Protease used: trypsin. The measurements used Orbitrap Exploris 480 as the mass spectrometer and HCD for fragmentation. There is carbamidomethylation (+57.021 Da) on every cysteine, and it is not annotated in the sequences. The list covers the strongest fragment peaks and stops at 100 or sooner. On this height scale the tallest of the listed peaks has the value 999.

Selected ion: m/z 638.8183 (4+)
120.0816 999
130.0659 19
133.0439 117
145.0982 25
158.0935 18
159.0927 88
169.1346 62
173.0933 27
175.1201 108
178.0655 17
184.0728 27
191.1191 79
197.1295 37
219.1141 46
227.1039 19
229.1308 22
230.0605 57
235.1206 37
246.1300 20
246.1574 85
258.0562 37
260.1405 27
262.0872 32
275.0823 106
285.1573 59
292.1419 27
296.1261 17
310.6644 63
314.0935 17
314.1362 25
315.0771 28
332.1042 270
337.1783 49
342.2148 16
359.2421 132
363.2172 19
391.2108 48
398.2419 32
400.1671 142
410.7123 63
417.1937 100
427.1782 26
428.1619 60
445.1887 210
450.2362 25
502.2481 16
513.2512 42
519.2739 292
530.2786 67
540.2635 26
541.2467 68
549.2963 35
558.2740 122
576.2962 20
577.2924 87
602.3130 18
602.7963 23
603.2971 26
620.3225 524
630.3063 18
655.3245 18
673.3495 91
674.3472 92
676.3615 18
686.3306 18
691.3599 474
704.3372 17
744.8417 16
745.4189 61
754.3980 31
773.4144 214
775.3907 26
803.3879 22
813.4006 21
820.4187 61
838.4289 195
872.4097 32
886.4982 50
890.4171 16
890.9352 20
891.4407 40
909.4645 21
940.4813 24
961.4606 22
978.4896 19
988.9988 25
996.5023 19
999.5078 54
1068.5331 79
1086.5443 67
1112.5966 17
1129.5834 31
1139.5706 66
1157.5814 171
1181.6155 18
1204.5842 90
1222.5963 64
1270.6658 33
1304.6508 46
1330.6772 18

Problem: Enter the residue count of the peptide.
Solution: The peptide is 23 residues long.

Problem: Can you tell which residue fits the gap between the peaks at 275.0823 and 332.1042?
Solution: A difference of 57.0219 is observed; it matches glycine (G), residue mass 57.0215.

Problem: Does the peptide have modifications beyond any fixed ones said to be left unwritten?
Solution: None.

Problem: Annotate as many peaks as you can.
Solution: 120.0816: imm(F) | 133.0439: a1 | 145.0982: int AT-CO | 158.0935: y1-NH3 | 159.0927: imm(W) | 169.1346: int PV-CO | 173.0933: int AT | 175.1201: y1 | 191.1191: int AF-CO | 197.1295: int PV | 219.1141: int AF | 227.1039: int PE | 229.1308: y2-NH3 | 235.1206: int PH | 246.1574: y2 | 258.0562: b2-NH3 | 260.1405: y4²⁺ | 262.0872: int TC | 275.0823: b2 | 285.1573: int NGL | 292.1419: int GPH | 296.1261: int PES-H2O | 310.6644: y5²⁺ | 314.0935: b3-H2O | 314.1362: int PES | 315.0771: b3-NH3 | 332.1042: b3 | 337.1783: y6-H2O²⁺ | 342.2148: y3-NH3 | 359.2421: y3 | 391.2108: int GPHV | 398.2419: int NGLL | 410.7123: y7-H2O²⁺ | 417.1937: a4 | 427.1782: b4-H2O | 428.1619: b4-NH3 | 445.1887: b4 | 502.2481: y4-NH3 | 519.2739: y4 | 530.2786: a5 | 540.2635: b5-H2O | 541.2467: b5-NH3 | 558.2740: b5 | 602.3130: y5-H2O | 602.7963: y11-H2O²⁺ | 603.2971: y5-NH3 | 620.3225: y5 | 655.3245: b6 | 673.3495: y6-H2O | 674.3472: int PVWGPH | 691.3599: y6 | 754.3980: b7 | 813.4006: b15-H2O²⁺ | 820.4187: y7-H2O | 838.4289: y7 | 890.9352: y16-H2O²⁺ | 891.4407: y16-H2O²⁺ isotope | 909.4645: y8 | 940.4813: b8 | 978.4896: y9-H2O | 988.9988: y18-H2O²⁺ | 996.5023: y9 | 1204.5842: y11-H2O | 1222.5963: y11 | 1330.6772: b12

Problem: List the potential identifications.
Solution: CNGLLPVWGPHVPESAFATCLAR (0.99)

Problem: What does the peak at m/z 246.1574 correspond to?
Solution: That's y2 at m/z 246.1574, in other words the last 2 residues (AR), charge 1+.